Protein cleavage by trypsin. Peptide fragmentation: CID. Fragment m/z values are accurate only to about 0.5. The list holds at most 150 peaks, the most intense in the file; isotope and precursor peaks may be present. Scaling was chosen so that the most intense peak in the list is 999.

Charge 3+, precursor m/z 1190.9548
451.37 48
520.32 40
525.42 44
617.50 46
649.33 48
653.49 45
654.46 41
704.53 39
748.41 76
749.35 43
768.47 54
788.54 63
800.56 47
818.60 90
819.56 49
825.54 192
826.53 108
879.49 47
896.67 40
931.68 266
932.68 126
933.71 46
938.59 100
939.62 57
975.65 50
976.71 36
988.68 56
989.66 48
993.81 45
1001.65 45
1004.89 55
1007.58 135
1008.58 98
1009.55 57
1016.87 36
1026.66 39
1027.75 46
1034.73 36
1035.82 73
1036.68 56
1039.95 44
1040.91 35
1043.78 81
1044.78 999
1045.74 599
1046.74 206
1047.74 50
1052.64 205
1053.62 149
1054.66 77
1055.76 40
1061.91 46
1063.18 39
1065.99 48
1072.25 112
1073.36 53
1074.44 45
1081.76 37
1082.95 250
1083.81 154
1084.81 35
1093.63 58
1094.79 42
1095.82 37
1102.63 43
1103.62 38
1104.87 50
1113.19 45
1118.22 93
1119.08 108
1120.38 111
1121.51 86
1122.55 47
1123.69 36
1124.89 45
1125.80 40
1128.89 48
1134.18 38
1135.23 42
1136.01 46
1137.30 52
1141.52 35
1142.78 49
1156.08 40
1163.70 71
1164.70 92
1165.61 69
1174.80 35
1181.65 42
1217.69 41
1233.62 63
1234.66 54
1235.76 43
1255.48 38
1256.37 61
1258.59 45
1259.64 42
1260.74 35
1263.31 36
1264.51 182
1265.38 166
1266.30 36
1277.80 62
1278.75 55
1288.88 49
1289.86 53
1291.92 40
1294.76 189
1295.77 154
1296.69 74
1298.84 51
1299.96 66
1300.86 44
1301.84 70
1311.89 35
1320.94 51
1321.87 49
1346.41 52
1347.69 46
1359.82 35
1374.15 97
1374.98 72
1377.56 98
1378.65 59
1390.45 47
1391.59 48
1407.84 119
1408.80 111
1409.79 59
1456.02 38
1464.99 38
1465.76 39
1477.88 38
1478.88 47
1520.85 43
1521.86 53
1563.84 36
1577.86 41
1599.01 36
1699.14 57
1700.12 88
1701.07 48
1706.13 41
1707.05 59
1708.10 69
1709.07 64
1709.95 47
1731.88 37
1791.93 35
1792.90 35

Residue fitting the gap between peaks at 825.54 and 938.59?
With a residue mass of 113.08, leucine or isoleucine (L/I) matches the gap of 113.05.

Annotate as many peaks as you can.
y4+ = 525.42 | b3+ = 617.50 | b4+ = 704.53 | y6+ = 768.47 | b5-H2O+ = 800.56 | b5+ = 818.60 | b5+ M+1 = 819.56 | y7+ = 825.54 | y7+ M+1 = 826.53 | b6+ = 931.68 | b6+ M+1 = 932.68 | y8+ = 938.59 | y8+ M+1 = 939.62 | b7-NH3+ = 1027.75 | b7+ = 1044.78 | b7+ M+1 = 1045.74 | y9+ = 1052.64 | y9+ M+1 = 1053.62 | b16++ = 1082.95 | y10-H2O+ = 1163.70 | y10-NH3+ = 1164.70 | y10-NH3+ M+1 = 1165.61 | y10+ = 1181.65 | y21++ = 1264.51 | b9+ = 1288.88 | y11+ = 1294.76 | y11+ M+1 = 1295.77 | b21++ = 1374.15 | y23++ = 1377.56 | y12+ = 1407.84 | y12+ M+1 = 1408.80 | y25++ = 1477.88 | y13+ = 1520.85 | b11+ = 1563.84

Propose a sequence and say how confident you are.
[TMTpro]-ALQSNIIPFC[Carbamidomethyl]DEVMQLLLENLGNENVHR
Confidence in the match: near certain